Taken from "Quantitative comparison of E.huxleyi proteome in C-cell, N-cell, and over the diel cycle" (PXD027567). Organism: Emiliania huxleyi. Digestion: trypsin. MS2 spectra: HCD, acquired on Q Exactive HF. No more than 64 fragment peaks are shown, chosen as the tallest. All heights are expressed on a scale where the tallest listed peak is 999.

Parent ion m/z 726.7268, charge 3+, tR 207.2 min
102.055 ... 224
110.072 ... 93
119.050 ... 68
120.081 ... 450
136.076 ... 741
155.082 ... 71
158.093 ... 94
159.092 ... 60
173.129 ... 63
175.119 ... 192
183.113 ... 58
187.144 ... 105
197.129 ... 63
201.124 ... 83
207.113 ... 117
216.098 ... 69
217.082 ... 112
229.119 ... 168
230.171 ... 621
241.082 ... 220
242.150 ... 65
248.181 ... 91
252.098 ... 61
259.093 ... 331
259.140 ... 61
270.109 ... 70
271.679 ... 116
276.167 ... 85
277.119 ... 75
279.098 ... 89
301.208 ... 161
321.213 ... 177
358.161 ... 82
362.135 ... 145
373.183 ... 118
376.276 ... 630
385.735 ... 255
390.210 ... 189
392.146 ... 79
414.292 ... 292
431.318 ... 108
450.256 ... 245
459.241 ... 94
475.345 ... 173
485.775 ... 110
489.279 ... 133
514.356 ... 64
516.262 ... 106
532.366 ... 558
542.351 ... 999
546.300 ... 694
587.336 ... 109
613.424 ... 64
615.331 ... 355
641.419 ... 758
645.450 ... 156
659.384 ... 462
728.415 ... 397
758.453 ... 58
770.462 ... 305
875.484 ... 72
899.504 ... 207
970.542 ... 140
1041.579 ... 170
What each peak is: {"y1": 175.12, "y2": 276.17, "y3": 390.21, "y4": 489.28, "y5": 546.30, "y6": 659.38, "y7": 758.45, "b1": 301.21, "b2": 414.29, "b3": 542.35, "b4": 641.42, "b5": 770.46, "b6": 899.50, "b7": 970.54, "b8": 1041.58, "y1-NH3": 158.09, "y2-NH3": 259.14, "y3-NH3": 373.18, "a3": 514.36, "a4": 613.42, "int(TV-CO)": 173.13, "int(TV-H2O)": 183.11, "int(TV)": 201.12, "int(NT)": 216.10, "int(DT)": 217.08, "int(VE)": 229.12, "int(EE-H2O)": 241.08, "int(LQ)": 242.15, "int(EE)": 259.09, "int(YD)": 279.10, "int(VEE)": 358.16, "imm E": 102.06, "imm Y": 136.08, "cleaved tag": 230.17}
Top candidate: [+229.1629]-ALQVEEAAYDTVLGVNTR
Confidence in the match: 99%
Mods: a TMT 6/10/11-plex tag on the N-terminus
Error: +2.5 ppm
Neutral mass: 2177.159 Da
Residues whose order the peaks leave open: Y9-T11
Likely interfering peptide: [+229.1629]-NDGVLFEDATLQIGVK[+229.1629], 3+, precursor 726.41. Ions: y1 376.28, b2 459.24, y2 475.35, b3 516.26, y3 532.37, b4 615.33, y4 645.45, b5 728.42, b6 875.48